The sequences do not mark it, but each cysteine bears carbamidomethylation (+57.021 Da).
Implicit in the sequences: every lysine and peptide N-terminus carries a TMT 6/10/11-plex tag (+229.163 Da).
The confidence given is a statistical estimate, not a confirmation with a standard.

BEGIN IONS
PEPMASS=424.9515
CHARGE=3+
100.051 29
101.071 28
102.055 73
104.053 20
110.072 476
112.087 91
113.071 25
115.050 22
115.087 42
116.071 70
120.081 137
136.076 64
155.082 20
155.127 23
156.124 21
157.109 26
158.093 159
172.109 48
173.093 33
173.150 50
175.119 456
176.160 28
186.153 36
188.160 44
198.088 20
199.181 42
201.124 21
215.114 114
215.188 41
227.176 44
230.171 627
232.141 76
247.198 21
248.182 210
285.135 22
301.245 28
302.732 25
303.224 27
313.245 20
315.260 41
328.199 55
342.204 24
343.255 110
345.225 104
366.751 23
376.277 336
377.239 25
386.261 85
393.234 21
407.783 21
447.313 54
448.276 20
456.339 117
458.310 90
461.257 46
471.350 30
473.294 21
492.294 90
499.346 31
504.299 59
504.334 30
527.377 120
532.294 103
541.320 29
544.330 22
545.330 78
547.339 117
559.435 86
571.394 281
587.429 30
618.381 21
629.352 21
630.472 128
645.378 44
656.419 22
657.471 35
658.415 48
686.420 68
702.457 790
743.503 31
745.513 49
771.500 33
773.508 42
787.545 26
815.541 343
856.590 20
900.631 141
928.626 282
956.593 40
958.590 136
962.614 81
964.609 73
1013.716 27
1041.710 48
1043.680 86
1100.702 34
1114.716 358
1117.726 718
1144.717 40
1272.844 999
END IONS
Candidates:
- KDILIGR: confident, 99%
PTMs: only the fixed ones; Theoretical neutral mass: 1271.8331 Da; Matched intensity: 47%; Bonds covered: 6 of 6; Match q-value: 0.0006; Neutral mass: 1271.833 Da
Assigned peaks: {"immonium R-NH3": 112.087, "y_1-H2O": 157.109, "y_1-NH3": 158.093, "y_1": 175.119, "y_2-NH3": 215.114, "whole tag": 230.171, "y_2": 232.141, "y_3-NH3": 328.199, "internal-DIL": 342.204, "y_3": 345.225, "y_4": 458.310, "a_1": 559.435, "y_5": 571.394, "b_1": 587.429, "y_6": 686.420, "b_2": 702.457, "a_3": 787.545, "b_3": 815.541, "a_4": 900.631, "b_4": 928.626, "a_5": 1013.716, "b_5": 1041.710, "prec": 1272.844}

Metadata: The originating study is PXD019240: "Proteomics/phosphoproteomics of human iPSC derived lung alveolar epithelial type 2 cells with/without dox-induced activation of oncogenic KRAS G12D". The sample originates from Homo sapiens. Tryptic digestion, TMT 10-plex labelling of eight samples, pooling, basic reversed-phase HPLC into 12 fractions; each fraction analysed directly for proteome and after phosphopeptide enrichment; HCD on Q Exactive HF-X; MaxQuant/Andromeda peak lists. The sample: strain: iPSC line with NKX2-1 GFP and SFTPC tdTomato reporters; material: iPSC-derived alveolar epithelial type 2 cells; genotype: doxycycline-inducible KRAS G12D in AAVS1; extract: whole proteome; tmt mix: doxycycline vs vehicle. Peptides were produced with trypsin as the protease. The mass spectrometer used for acquisition was Q Exactive HF-X. Fragments with a clear isotope pattern were recalculated as singly charged ions.